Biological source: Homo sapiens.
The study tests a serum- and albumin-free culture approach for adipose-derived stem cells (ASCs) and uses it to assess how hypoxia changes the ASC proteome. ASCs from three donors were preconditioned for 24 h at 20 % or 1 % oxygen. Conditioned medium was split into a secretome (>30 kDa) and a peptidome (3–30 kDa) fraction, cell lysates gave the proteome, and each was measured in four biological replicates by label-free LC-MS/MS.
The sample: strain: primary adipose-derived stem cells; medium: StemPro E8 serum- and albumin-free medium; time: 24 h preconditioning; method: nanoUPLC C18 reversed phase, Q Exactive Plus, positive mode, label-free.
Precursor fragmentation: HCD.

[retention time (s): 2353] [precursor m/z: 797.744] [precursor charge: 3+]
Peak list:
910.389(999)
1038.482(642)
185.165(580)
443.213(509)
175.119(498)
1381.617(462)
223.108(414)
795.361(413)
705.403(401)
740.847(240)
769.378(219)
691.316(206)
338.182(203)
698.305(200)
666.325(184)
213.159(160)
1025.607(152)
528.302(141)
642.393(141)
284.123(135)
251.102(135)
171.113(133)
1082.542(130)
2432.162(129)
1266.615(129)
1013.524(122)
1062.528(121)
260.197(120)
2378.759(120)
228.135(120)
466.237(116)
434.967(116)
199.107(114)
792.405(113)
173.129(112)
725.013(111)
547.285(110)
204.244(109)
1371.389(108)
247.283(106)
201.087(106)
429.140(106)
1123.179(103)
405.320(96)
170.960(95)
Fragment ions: y1 175.119 | internal IV-CO 185.165 | internal AE 201.087 | internal IV 213.159 | y2 338.182 | internal IVDD 443.213 | y3 466.237 | y5 666.325 | y11 2+ 691.316 | y12 2+ 740.847 | y6 795.361 | y7 910.389 | y8 1038.482 | y11 1381.617
Potential peptides:
* GAAEIISRIVDDLKDEAEQYR [0.99]
Modifications: none | Chemical formula: C102H167N29O37 | Calculated mass: 2390.2078 Da | Share of listed intensity explained: 54% | Source protein: Splicing factor 3B subunit 1 (SF3B1, O75533) | Position in protein: 845-865 | Organism: Homo sapiens | Stretches of unproven order: G1-I9, D11-L13, A17-E18